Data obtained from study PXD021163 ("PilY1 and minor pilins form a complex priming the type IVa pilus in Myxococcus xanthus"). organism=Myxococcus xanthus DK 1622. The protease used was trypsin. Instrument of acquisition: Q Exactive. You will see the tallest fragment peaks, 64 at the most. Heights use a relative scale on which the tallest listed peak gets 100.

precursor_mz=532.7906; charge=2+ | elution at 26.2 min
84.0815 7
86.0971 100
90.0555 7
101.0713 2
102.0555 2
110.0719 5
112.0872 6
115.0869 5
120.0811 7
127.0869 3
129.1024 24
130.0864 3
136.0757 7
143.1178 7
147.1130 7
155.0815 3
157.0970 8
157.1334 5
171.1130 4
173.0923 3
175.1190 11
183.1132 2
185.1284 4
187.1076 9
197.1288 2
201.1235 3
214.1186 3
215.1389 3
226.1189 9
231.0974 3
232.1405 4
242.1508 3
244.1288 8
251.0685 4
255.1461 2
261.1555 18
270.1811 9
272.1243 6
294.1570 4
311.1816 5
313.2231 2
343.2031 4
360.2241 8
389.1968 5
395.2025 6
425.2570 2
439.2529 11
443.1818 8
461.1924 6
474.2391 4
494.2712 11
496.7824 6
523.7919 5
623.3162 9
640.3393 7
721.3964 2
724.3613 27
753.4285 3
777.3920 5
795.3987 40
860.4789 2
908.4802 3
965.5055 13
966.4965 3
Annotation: 175.1190 [y1], 232.1405 [y2], 395.2025 [y3], 494.2712 [y4], 623.3162 [y5], 724.3613 [y6], 795.3987 [y7], 908.4802 [y8], 965.5055 [y9], 157.0970 [b2], 270.1811 [b3], 777.3920 [y7-H2O], 389.1968 [y7-H2O++], 129.1024 [a2], 143.1178 [int(GI-CO)], 155.0815 [int(AT-H2O)], 157.1334 [int(IA-CO)], 171.1130 [int(GI)], 173.0923 [int(AT)], 185.1284 [int(IA)], 231.0974 [int(TE)], 242.1508 [int(GIA)], 86.0971 [L/I immonium], 102.0555 [E immonium], 112.0872 [R-NH3 immonium], 136.0757 [Y immonium]
Best candidate: VGIATEVYGR
Posterior probability: 99%
Mods: none
Molecular formula: C47H77N13O15
Share of listed intensity explained: 62%
Backbone bonds with an ion: 9 of 9
Species: Myxococcus xanthus
Precursor neutral mass: 1063.567 Da